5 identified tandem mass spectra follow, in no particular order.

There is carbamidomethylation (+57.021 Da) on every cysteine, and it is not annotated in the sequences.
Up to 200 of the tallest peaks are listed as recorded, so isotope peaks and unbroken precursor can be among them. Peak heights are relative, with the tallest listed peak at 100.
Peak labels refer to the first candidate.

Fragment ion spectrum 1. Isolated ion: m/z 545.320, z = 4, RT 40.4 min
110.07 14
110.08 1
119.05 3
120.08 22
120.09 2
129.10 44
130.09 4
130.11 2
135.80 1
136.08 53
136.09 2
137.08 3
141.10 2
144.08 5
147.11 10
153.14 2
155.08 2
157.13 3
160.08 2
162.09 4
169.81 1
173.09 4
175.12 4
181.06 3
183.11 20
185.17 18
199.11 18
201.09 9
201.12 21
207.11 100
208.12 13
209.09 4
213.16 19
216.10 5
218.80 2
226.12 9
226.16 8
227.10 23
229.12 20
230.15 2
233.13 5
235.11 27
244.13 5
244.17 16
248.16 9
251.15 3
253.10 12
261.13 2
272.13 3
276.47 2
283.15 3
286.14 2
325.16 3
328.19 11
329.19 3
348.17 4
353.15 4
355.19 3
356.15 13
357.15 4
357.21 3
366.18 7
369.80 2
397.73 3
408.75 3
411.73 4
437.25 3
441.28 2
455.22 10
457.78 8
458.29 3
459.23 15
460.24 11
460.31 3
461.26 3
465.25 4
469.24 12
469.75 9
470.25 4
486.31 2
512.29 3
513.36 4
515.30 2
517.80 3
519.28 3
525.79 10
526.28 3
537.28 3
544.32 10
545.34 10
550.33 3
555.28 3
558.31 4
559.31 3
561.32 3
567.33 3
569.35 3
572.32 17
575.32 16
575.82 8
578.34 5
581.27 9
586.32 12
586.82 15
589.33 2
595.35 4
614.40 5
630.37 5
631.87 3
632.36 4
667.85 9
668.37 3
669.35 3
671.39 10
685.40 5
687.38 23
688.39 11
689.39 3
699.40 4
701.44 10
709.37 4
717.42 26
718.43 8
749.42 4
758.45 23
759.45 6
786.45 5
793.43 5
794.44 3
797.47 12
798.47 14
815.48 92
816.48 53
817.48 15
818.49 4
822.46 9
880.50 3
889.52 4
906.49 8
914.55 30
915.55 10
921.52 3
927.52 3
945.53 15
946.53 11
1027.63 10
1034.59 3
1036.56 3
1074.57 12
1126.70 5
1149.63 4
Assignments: 147.11 y1, 244.17 y2, 513.36 y4, 614.40 y5, 701.44 y6, 758.45 y7, 815.48 y8, 914.55 y9, 457.78 y9^2+, 1027.63 y10, 1126.70 y11, 687.38 b6, 129.10 y1-H2O, 130.09 y1-NH3, 226.16 y2-H2O, 797.47 y8-H2O, 328.19 internal DIV, 366.18 internal IHD, 441.28 internal DIVL, 465.25 internal HDIV, 110.07 immonium H, 130.11 y1-H2O isotope, 688.39 b6 isotope, 689.39 b6 2nd isotope, 759.45 y7 isotope, 816.48 y8 isotope, 817.48 y8 2nd isotope, 915.55 y9 isotope
Hits:
* MDKAKIHDIVLVGGSTRIPK: 99%
Monoisotopic mass: 2177.2354 Da | Protein match: Heat shock 70 kDa protein 1-like (HSPA1L, P34931) | Order not fixed by the main ion series: M1-I6, H7-I9, R17-I18

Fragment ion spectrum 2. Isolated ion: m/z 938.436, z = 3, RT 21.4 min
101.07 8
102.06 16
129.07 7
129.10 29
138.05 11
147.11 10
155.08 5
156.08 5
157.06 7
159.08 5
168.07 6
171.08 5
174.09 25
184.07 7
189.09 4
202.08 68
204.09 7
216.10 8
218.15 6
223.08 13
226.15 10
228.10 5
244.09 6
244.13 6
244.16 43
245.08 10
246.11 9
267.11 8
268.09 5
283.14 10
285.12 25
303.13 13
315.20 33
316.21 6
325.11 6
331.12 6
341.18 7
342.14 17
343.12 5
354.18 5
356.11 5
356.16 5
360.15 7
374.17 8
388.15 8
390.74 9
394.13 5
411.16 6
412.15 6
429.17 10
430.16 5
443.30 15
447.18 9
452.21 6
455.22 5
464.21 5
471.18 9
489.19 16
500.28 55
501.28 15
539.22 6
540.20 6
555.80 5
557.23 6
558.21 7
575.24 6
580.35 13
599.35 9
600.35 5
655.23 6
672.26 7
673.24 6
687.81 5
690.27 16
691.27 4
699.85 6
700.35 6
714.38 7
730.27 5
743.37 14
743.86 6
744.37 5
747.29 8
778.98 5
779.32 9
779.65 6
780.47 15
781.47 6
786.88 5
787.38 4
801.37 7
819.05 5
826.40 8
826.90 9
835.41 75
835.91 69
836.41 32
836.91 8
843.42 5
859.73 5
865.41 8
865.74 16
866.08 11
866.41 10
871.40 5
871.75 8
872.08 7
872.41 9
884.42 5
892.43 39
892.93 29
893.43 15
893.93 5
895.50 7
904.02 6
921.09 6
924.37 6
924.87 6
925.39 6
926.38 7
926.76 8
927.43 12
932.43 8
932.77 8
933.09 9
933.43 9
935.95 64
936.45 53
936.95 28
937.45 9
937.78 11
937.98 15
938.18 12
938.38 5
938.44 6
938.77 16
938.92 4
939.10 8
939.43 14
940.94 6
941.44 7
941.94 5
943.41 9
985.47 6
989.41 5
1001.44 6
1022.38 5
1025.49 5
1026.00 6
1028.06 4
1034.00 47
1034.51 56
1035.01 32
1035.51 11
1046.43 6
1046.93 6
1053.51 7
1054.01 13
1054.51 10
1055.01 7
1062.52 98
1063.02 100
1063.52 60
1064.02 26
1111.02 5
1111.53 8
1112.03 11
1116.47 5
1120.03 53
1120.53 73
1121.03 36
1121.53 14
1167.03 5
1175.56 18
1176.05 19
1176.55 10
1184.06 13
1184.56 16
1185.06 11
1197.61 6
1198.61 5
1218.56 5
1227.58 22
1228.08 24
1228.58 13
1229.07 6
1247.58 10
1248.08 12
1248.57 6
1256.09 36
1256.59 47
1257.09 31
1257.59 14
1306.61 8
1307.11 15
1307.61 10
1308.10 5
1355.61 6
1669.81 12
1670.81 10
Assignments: 147.11 y1, 244.16 y2, 315.20 y3, 443.30 y4, 580.35 y5, 780.47 y7, 390.74 y7^2+, 895.50 y8, 555.80 y10^2+, 1197.61 y11, 699.85 y13^2+, 743.37 y14^2+, 786.88 y15^2+, 1669.81 y16, 835.41 y16^2+, 892.43 y17^2+, 935.95 y18^2+, 985.47 y19^2+, 1034.00 y20^2+, 1062.52 y21^2+, 1120.03 y22^2+, 1184.06 y23^2+, 1227.58 y24^2+, 1256.09 y25^2+, 1306.61 y26^2+, 871.40 y26^3+, 202.08 b2, 303.13 b3, 360.15 b4, 447.18 b5, 575.24 b6, 690.27 b7, 747.29 b8, 943.41 b10, 129.10 y1-H2O, 226.15 y2-H2O, 826.40 y16-H2O^2+, 826.90 y16-NH3^2+, 927.43 y18-NH3^2+, 1025.49 y20-NH3^2+, 1053.51 y21-H2O^2+, 1054.01 y21-NH3^2+, 1111.02 y22-H2O^2+, 1247.58 y25-NH3^2+, 184.07 b2-H2O, 285.12 b3-H2O, 342.14 b4-H2O, 343.12 b4-NH3, 429.17 b5-H2O, 430.16 b5-NH3, 557.23 b6-H2O, 558.21 b6-NH3, 672.26 b7-H2O, 673.24 b7-NH3, 730.27 b8-NH3, 926.38 b10-NH3, 174.09 a2, 932.43 precursor-H2O^3+, 938.44 precursor^3+, 155.08 internal GP, 159.08 internal TG, 171.08 internal ST-H2O, 189.09 internal ST, 216.10 internal SQ, 228.10 internal STG-H2O, 244.09 internal QD, 246.11 internal STG, 331.12 internal SQD, 341.18 internal GPVS, 374.17 internal TGSQ, 388.15 internal GSQD, 101.07 immonium Q, 316.21 y3 isotope, 691.27 b7 isotope, 700.35 y13^2+ isotope, 743.86 y14^2+ isotope, 744.37 y14^2+ 2nd isotope, 781.47 y7 isotope, 787.38 y15^2+ isotope, 835.91 y16^2+ isotope, 836.41 y16^2+ 2nd isotope, 836.91 y16^2+ 3rd isotope, 892.93 y17^2+ isotope, 893.43 y17^2+ 2nd isotope, 893.93 y17^2+ 3rd isotope, 932.77 precursor-H2O^3+ isotope, 933.09 precursor-H2O^3+ 2nd isotope, 933.43 precursor-H2O^3+ 3rd isotope, 936.45 y18^2+ isotope, 936.95 y18^2+ 2nd isotope, 937.45 y18^2+ 3rd isotope, 938.77 precursor^3+ isotope, 939.10 precursor^3+ 2nd isotope, 1026.00 y20-NH3^2+ isotope, 1034.51 y20^2+ isotope, 1035.01 y20^2+ 2nd isotope, 1035.51 y20^2+ 3rd isotope, 1054.51 y21-NH3^2+ isotope, 1055.01 y21-NH3^2+ 2nd isotope, 1063.02 y21^2+ isotope, 1063.52 y21^2+ 2nd isotope, 1064.02 y21^2+ 3rd isotope, 1111.53 y22-H2O^2+ isotope, 1112.03 y22-H2O^2+ 2nd isotope, 1120.53 y22^2+ isotope, 1121.03 y22^2+ 2nd isotope, 1121.53 y22^2+ 3rd isotope, 1184.56 y23^2+ isotope, 1185.06 y23^2+ 2nd isotope, 1198.61 y11 isotope, 1228.08 y24^2+ isotope, 1228.58 y24^2+ 2nd isotope, 1229.07 y24^2+ 3rd isotope, 1248.08 y25-NH3^2+ isotope, 1248.57 y25-NH3^2+ 2nd isotope, 1256.59 y25^2+ isotope, 1257.09 y25^2+ 2nd isotope, 1257.59 y25^2+ 3rd isotope, 1307.11 y26^2+ isotope, 1307.61 y26^2+ 2nd isotope, 1308.10 y26^2+ 3rd isotope, 1670.81 y16 isotope
Hits:
* NSTGSQDGPVSNPSSSNSSQDSLHKAPK: 99%
Monoisotopic mass: 2812.2860 Da | Protein match: Liprin-alpha-1 (PPFIA1, Q13136) | Order not fixed by the main ion series: N1-S2, S16-N17, S19-Q20, S22-L23

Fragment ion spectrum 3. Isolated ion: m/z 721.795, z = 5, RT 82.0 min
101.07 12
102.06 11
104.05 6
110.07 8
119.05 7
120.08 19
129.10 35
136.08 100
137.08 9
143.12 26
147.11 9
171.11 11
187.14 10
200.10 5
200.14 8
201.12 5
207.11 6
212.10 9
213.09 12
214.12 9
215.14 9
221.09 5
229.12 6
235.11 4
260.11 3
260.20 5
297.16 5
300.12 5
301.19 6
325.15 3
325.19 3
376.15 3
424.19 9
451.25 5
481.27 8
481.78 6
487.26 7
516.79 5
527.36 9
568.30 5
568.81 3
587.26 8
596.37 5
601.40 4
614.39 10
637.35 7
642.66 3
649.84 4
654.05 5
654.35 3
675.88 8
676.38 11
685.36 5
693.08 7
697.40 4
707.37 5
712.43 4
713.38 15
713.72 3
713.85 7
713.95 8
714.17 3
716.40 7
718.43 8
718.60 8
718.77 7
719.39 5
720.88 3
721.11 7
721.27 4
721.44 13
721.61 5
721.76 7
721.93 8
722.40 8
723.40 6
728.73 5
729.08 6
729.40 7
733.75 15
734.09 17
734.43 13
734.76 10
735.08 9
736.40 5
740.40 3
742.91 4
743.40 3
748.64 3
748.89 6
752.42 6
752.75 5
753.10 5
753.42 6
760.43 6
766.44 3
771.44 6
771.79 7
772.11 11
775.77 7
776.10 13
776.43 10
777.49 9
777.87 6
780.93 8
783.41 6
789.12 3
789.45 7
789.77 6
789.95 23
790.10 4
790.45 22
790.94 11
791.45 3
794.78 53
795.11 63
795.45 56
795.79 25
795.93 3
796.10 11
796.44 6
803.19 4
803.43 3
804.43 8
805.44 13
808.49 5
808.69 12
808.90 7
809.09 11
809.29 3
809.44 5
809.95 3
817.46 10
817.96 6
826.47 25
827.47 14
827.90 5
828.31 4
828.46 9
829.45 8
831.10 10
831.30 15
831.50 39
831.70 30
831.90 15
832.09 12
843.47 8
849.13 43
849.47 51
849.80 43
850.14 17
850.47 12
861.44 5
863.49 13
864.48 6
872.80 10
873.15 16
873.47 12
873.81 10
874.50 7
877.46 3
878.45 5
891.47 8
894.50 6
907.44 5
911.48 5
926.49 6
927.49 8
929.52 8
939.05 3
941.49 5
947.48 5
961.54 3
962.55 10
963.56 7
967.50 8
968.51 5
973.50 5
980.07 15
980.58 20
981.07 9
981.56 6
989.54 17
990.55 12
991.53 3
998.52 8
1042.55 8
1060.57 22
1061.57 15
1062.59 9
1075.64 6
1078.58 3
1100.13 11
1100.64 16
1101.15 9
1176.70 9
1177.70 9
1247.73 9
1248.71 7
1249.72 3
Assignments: 147.11 y1, 260.20 y2, 187.14 y3^2+, 601.40 y5, 863.49 y7, 962.55 y8, 1075.64 y9, 1176.70 y10, 1247.73 y11, 789.95 y14^2+, 980.07 y18^2+, 775.77 y22^3+, 794.78 y23^3+, 849.13 y24^3+, 872.80 y25^3+, 200.14 b2, 527.36 b5, 614.39 b6, 826.47 b8, 989.54 b9, 1060.57 b10, 129.10 y1-H2O, 780.93 y14-H2O^2+, 596.37 b6-H2O, 809.44 b8-NH3, 1042.55 b10-H2O, 961.54 a9, 300.12 internal SPD, 376.15 internal PDY, 102.06 immonium E, 110.07 immonium H, 120.08 immonium F, 136.08 immonium Y, 137.08 immonium Y isotope, 776.10 y22^3+ isotope, 776.43 y22^3+ 2nd isotope, 790.45 y14^2+ isotope, 790.94 y14^2+ 2nd isotope, 795.11 y23^3+ isotope, 795.45 y23^3+ 2nd isotope, 795.79 y23^3+ 3rd isotope, 827.47 b8 isotope, 849.47 y24^3+ isotope, 849.80 y24^3+ 2nd isotope, 850.14 y24^3+ 3rd isotope, 963.56 y8 isotope, 980.58 y18^2+ isotope, 981.07 y18^2+ 2nd isotope, 990.55 b9 isotope, 1061.57 b10 isotope, 1177.70 y10 isotope
Hits:
* AKLTISPDYAYGATGHPGIIPPHATLVFDVELLK: 99%
Monoisotopic mass: 3603.9341 Da | Order not fixed by the main ion series: A1-K2, L3-I5, P7-D8, A13-H16, P17-I20, P21-H23, F28-D29, V30-E31

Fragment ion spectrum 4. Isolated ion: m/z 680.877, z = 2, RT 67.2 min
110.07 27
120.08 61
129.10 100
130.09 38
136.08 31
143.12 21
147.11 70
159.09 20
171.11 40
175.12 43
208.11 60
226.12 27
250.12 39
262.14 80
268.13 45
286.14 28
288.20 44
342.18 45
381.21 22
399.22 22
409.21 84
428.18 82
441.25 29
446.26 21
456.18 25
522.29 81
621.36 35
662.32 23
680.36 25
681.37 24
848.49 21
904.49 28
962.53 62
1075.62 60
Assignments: 147.11 y1, 262.14 y2, 409.21 y3, 522.29 y4, 621.36 y5, 848.49 y7, 962.53 y8, 1075.62 y9, 286.14 b2, 399.22 b3, 129.10 y1-H2O, 130.09 y1-NH3, 268.13 b2-H2O, 381.21 b3-H2O, 342.18 internal LNN, 441.25 internal NNLV, 120.08 immonium F
Hits:
* [Acetyl]-DKLNNLVLFDK: 99%
Monoisotopic mass: 1359.7398 Da | Protein match: Small ribosomal subunit protein eS25 (RPS25, P62851) | Order not fixed by the main ion series: D1-K2, N5-L6

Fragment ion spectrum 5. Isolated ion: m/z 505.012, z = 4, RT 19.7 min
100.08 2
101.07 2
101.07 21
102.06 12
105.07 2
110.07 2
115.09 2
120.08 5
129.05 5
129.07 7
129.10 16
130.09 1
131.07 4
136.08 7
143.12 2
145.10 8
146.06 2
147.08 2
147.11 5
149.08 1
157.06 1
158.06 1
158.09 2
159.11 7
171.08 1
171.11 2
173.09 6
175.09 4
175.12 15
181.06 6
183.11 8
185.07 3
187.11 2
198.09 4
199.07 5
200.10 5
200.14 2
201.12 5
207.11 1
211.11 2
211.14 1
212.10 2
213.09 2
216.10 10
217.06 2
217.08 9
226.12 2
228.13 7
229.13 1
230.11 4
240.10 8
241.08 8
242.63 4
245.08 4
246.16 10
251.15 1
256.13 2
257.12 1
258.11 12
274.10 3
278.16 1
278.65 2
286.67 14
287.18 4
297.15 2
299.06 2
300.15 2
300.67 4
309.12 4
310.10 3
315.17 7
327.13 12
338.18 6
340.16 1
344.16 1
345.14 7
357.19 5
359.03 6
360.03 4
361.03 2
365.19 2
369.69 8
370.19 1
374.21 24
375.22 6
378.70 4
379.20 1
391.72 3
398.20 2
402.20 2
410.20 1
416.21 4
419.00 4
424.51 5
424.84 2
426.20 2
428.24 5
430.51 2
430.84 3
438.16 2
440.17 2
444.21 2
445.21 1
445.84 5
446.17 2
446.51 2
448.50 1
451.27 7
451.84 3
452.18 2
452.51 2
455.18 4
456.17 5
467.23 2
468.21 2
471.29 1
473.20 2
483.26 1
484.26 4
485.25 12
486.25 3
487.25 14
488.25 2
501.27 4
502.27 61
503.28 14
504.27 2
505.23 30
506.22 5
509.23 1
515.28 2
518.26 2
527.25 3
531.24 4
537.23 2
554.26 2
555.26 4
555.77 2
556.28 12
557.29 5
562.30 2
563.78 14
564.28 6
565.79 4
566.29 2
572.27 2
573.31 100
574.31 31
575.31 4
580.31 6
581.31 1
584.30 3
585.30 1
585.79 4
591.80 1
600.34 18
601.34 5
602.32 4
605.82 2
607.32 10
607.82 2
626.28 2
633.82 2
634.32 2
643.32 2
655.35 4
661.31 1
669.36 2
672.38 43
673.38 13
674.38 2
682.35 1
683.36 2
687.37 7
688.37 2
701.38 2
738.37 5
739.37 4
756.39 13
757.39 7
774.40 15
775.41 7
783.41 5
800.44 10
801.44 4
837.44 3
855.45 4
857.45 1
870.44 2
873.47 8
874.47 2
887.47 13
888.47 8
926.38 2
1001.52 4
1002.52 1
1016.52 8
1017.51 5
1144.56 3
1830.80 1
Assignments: 175.12 y1, 246.16 y2, 374.21 y3, 502.27 y4, 573.31 y5, 672.38 y6, 800.44 y7, 887.47 y8, 1016.52 y9, 1144.56 y10, 173.09 b2, 416.21 b4, 487.25 b5, 600.34 b6, 300.67 b6^2+, 687.37 b7, 774.40 b8, 873.47 b9, 1001.52 b10, 501.27 b10^2+, 565.79 b11^2+, 158.09 y1-NH3, 229.13 y2-NH3, 357.19 y3-NH3, 484.26 y4-H2O, 485.25 y4-NH3, 556.28 y5-NH3, 278.65 y5-NH3^2+, 655.35 y6-NH3, 783.41 y7-NH3, 870.44 y8-NH3, 563.78 y10-H2O^2+, 398.20 b4-H2O, 669.36 b7-H2O, 756.39 b8-H2O, 378.70 b8-H2O^2+, 855.45 b9-H2O, 145.10 a2, 143.12 internal VA-CO, 159.11 internal SV-CO, 171.11 internal VA, 183.11 internal LS-H2O, 187.11 internal SV, 198.09 internal SQ-H2O, 199.07 internal ES-H2O, 200.10 internal AQ, 200.14 internal AK, 201.12 internal LS, 216.10 internal SQ, 217.08 internal ES, 228.13 internal VQ, 230.11 internal QE-CO, 240.10 internal QE-H2O, 257.12 internal QQ, 258.11 internal QE, 300.15 internal DAL, 315.17 internal AKD, 327.13 internal QES-H2O, 345.14 internal QES, 402.20 internal SSVQ, 444.21 internal SVQE, 101.07 immonium Q, 102.06 immonium E, 375.22 y3 isotope, 379.20 b8-H2O^2+ isotope, 486.25 y4-NH3 isotope, 488.25 b5 isotope, 503.28 y4 isotope, 564.28 y10-H2O^2+ isotope, 566.29 b11^2+ isotope, 574.31 y5 isotope, 575.31 y5 2nd isotope, 601.34 b6 isotope, 673.38 y6 isotope, 674.38 y6 2nd isotope, 688.37 b7 isotope, 775.41 b8 isotope, 801.44 y7 isotope, 874.47 b9 isotope, 888.47 y8 isotope, 1002.52 b10 isotope
Hits:
* TAKDALSSVQESQVAQQAR: 99%
Monoisotopic mass: 2016.0236 Da | Protein match: Apolipoprotein C-III (APOC3, P02656) | Order not fixed by the main ion series: T1-A2, K3-D4

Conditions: This sample is of Homo sapiens origin. Digestion enzyme: trypsin. Tandem mass spectra were obtained by HCD.